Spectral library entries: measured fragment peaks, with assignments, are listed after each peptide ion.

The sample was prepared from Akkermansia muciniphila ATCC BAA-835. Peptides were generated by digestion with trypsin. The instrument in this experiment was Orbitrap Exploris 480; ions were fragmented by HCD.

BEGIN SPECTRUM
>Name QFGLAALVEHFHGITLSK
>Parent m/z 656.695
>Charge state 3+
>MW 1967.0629
mass & Relative & ion \\
101.071 & 0.15 & a(1)+ \\
110.071 & 0.22 & imm H \\
120.081 & 0.16 & imm F \\
129.102 & 0.27 & y(1)-H2O+ \\
143.118 & 0.12 &  \\
147.113 & 0.16 & y(1)+ \\
230.129 & 0.16 &  \\
231.112 & 0.33 &  \\
234.145 & 0.33 & y(2)+ \\
248.139 & 0.37 & a(2)+ \\
258.124 & 0.11 & b(2)-H2O+ \\
259.106 & 0.16 & b(2)-NH3+ \\
276.135 & 0.12 & b(2)+ \\
401.218 & 0.31 &  \\
429.213 & 0.27 & b(4)-NH3+ \\
448.277 & 0.21 & y(4)+ \\
500.250 & 0.20 & b(5)-NH3+ \\
520.288 & 0.19 & y(9)++ \\
524.783 & 0.13 & b(10)-H2O++ \\
570.303 & 0.11 & b(6)-H2O+ \\
584.809 & 0.15 & y(10)++ \\
618.383 & 0.23 & y(6)+ \\
634.343 & 0.29 & y(11)++ \\
650.692 & 1.00 & parent-H2O+++ \\
683.388 & 0.11 & b(7)-H2O+ \\
690.885 & 0.38 & y(12)++ \\
726.404 & 0.62 & y(13)++ \\
755.440 & 0.29 & y(7)+ \\
761.923 & 0.83 & y(14)++ \\
793.416 & 0.13 &  \\
818.466 & 0.11 & y(15)++ \\
846.975 & 0.51 & y(16)++ \\
858.498 & 0.13 &  \\
859.490 & 0.15 &  \\
902.509 & 0.29 & y(8)+ \\
911.500 & 0.16 &  \\
920.509 & 0.11 & y(17)++ \\
1039.568 & 0.24 & y(9)+ \\
1168.607 & 0.22 & y(10)+ \\
1267.683 & 0.13 & y(11)+ \\
END SPECTRUM
Match probability: 99%

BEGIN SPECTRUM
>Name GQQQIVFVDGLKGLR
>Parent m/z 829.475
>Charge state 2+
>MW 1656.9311
mass & Relative & ion \\
101.071 & 0.18 & imm Q \\
110.071 & 0.10 &  \\
120.081 & 0.11 & imm F \\
129.102 & 0.51 &  \\
136.075 & 0.10 &  \\
169.061 & 0.11 & b(2)-NH3+ \\
175.119 & 0.13 & y(1)+ \\
185.165 & 0.10 &  \\
186.087 & 0.25 & b(2)+ \\
257.124 & 0.22 & internal-QQ \\
269.106 & 0.13 &  \\
301.188 & 0.10 &  \\
314.146 & 0.24 & b(3)+ \\
345.223 & 0.11 & y(3)+ \\
398.149 & 0.13 &  \\
425.179 & 0.12 & b(4)-NH3+ \\
442.205 & 0.25 & b(4)+ \\
527.295 & 0.19 & a(5)+ \\
544.345 & 0.32 &  \\
555.288 & 0.18 & b(5)+ \\
643.425 & 0.44 & y(6)+ \\
697.399 & 0.20 &  \\
728.427 & 0.21 & y(13)-NH3++ \\
758.454 & 0.31 & y(7)+ \\
812.432 & 0.34 &  \\
821.419 & 0.12 &  \\
857.523 & 0.28 & y(8)+ \\
925.511 & 0.23 &  \\
993.463 & 0.11 &  \\
1004.589 & 0.82 & y(9)+ \\
1103.658 & 1.00 & y(10)+ \\
1116.092 & 0.13 &  \\
1163.553 & 0.16 &  \\
1181.615 & 0.11 &  \\
1216.743 & 0.39 & y(11)+ \\
1261.678 & 0.20 &  \\
1262.615 & 0.16 &  \\
1344.805 & 0.15 & y(12)+ \\
1345.804 & 0.17 & y(12)+ M+1 \\
1391.676 & 0.10 &  \\
END SPECTRUM
Match probability: 99%

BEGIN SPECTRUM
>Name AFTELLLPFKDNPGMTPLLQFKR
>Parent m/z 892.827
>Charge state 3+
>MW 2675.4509
mass & Relative & ion \\
120.081 & 0.13 & imm F \\
129.102 & 0.11 &  \\
175.119 & 0.12 & y(1)+ \\
191.118 & 0.16 & a(2)+ \\
219.113 & 0.14 & b(2)+ \\
272.172 & 0.34 &  \\
320.159 & 0.08 & b(3)+ \\
344.181 & 0.11 & internal-TEL \\
431.193 & 0.13 & b(4)-H2O+ \\
449.203 & 0.11 & b(4)+ \\
451.285 & 0.20 & y(7)++ \\
544.277 & 0.10 & b(5)-H2O+ \\
562.287 & 0.21 & b(5)+ \\
602.292 & 0.12 & internal-PFKDN \\
644.367 & 0.08 & y(11)++ \\
657.361 & 0.10 & b(6)-H2O+ \\
660.350 & 0.09 &  \\
675.370 & 0.21 & b(6)+ \\
691.426 & 0.09 & y(5)+ \\
756.365 & 0.09 &  \\
901.563 & 0.60 & y(7)+ \\
936.503 & 0.14 & y(16)-NH3++ \\
936.996 & 0.18 & y(16)-NH3++ M+1 \\
945.009 & 0.46 & y(16)++ \\
945.510 & 1.00 & y(16)++ M+1 \\
988.456 & 0.11 &  \\
993.040 & 0.08 & y(17)-NH3++ \\
1001.550 & 0.18 & y(17)++ \\
1002.053 & 0.50 &  \\
1002.574 & 0.39 &  \\
1003.035 & 0.09 &  \\
1003.614 & 0.15 &  \\
1058.104 & 0.09 &  \\
1058.597 & 0.28 &  \\
1059.083 & 0.16 &  \\
1115.141 & 0.16 &  \\
1115.629 & 0.11 & y(9)-H2O+ \\
1190.671 & 0.09 & y(10)+ \\
1230.188 & 0.10 &  \\
1287.722 & 0.19 & y(11)+ \\
END SPECTRUM
Match probability: 99%

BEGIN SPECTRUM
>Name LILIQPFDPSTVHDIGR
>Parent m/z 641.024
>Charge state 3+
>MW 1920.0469
mass & Relative & ion \\
101.071 & 0.13 & imm Q \\
120.081 & 0.11 & imm F \\
129.103 & 0.04 &  \\
199.180 & 0.80 & a(2)+ \\
217.133 & 0.16 & internal-PF-CO \\
227.175 & 0.94 & b(2)+ \\
232.139 & 0.06 & y(2)+ \\
242.150 & 0.16 & internal-IQ \\
245.128 & 0.08 & internal-PF \\
263.102 & 0.05 & internal-FD \\
295.239 & 0.05 &  \\
340.259 & 0.56 & b(3)+ \\
345.224 & 0.18 & y(3)+ \\
355.234 & 0.18 & internal-LIQ \\
360.155 & 0.43 & internal-PFD \\
425.345 & 0.06 & a(4)+ \\
442.730 & 0.06 & y(8)++ \\
447.558 & 0.05 &  \\
453.343 & 0.07 & b(4)+ \\
460.250 & 0.11 & y(4)+ \\
468.316 & 0.07 & internal-ILIQ \\
470.202 & 0.10 &  \\
471.189 & 0.10 &  \\
484.242 & 0.16 &  \\
491.259 & 0.85 & y(9)++ \\
548.773 & 0.22 & y(10)++ \\
597.309 & 0.28 & y(5)+ \\
622.305 & 0.12 & y(11)++ \\
670.833 & 1.00 & y(12)++ \\
696.377 & 0.10 & y(6)+ \\
717.345 & 0.04 &  \\
725.858 & 0.51 & y(13)-H2O++ \\
726.352 & 0.67 & y(13)-NH3++ \\
797.425 & 0.10 & y(7)+ \\
884.459 & 0.09 & y(8)+ \\
981.511 & 0.99 & y(9)+ \\
996.447 & 0.05 &  \\
1096.535 & 0.22 & y(10)+ \\
1243.609 & 0.11 & y(11)+ \\
1340.657 & 0.29 & y(12)+ \\
END SPECTRUM
Match probability: 99%

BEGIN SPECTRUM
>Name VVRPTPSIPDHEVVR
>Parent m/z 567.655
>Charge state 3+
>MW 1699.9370
mass & Relative & ion \\
110.071 & 0.13 & imm H \\
129.102 & 0.09 &  \\
171.113 & 0.09 & internal-PT-CO \\
175.119 & 0.15 & y(1)+ \\
199.107 & 0.07 & internal-PT \\
213.087 & 0.10 & internal-PD \\
320.182 & 0.28 & y(5)++ \\
341.182 & 0.33 &  \\
355.247 & 0.06 & b(3)+ \\
369.222 & 0.06 & b(7)++ \\
373.258 & 0.09 & y(3)+ \\
377.696 & 0.09 & y(6)++ \\
410.738 & 0.08 &  \\
417.219 & 0.17 & y(7)-H2O++ \\
426.222 & 0.83 & y(7)++ \\
440.251 & 0.08 &  \\
453.748 & 0.06 &  \\
468.248 & 0.09 &  \\
471.294 & 0.08 &  \\
502.299 & 0.19 & y(4)+ \\
516.777 & 0.43 &  \\
550.341 & 0.07 &  \\
553.346 & 0.16 & b(5)+ \\
558.298 & 0.11 &  \\
561.646 & 0.09 & parent-H2O+++ \\
616.378 & 0.13 &  \\
639.357 & 0.36 & y(5)+ \\
709.439 & 0.09 & a(7)+ \\
719.423 & 0.27 & b(7)-H2O+ \\
737.431 & 0.73 & b(7)+ \\
754.385 & 0.21 & y(6)+ \\
763.441 & 0.05 &  \\
820.471 & 0.19 &  \\
822.519 & 0.44 & a(8)+ \\
833.425 & 0.05 & y(7)-H2O+ \\
850.515 & 0.44 & b(8)+ \\
851.433 & 1.00 & y(7)+ \\
906.496 & 0.06 &  \\
935.495 & 0.21 &  \\
1062.591 & 0.10 & b(10)+ \\
END SPECTRUM
Match probability: 99%